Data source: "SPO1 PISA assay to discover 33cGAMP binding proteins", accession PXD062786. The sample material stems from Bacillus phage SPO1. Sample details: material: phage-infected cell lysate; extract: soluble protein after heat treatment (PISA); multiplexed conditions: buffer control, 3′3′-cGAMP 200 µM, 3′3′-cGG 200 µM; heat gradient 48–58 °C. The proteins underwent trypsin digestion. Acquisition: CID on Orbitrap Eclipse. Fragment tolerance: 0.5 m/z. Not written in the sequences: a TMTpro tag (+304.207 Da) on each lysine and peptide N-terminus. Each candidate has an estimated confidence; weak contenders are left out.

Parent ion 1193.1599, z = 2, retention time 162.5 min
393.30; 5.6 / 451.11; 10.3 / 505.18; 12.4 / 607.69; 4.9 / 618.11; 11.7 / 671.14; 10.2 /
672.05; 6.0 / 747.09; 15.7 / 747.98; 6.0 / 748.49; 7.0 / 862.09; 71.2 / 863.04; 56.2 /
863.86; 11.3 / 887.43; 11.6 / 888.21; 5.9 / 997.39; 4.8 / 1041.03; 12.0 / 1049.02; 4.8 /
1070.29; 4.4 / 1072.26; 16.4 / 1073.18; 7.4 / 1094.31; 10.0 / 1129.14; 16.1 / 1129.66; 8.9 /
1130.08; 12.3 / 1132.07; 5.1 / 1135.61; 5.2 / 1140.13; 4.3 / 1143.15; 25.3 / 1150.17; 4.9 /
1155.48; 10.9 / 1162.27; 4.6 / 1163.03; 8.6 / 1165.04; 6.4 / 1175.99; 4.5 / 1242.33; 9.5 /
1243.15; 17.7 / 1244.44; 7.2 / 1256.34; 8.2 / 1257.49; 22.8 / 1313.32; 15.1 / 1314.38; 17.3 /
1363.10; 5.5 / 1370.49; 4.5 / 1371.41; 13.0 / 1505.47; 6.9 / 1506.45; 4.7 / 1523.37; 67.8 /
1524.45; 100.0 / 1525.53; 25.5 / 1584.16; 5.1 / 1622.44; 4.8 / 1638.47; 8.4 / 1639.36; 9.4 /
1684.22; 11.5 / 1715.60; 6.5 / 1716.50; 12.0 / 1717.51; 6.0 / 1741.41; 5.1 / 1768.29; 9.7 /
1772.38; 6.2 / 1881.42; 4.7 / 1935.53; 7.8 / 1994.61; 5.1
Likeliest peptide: SIIEDPLALNQSEGYK
Reliability: very high, 99%
Modified residues: only the fixed ones; Formula: C94[13C]14H175N21[15N]4O34; Error: -1.3 ppm; Explained intensity: 37%; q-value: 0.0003; From protein: Probable portal protein (3.1, B6V2N4); Position in protein: 42-57; Precursor neutral mass: 2384.305 Da
Labelled peaks: b5 862.09, y11 1523.37, b7 1072.26, y7 1129.14, b4 747.09, y9 1313.32, b2 505.18, b3 618.11, y5 887.43, y1 451.11, y3 671.14, y8 1242.33, y12 M+1 1639.36, y12 1638.47, b9 1256.34, b7 M+1 1073.18, y11-H2O 1505.47, b4 M+1 747.98, b10 1370.49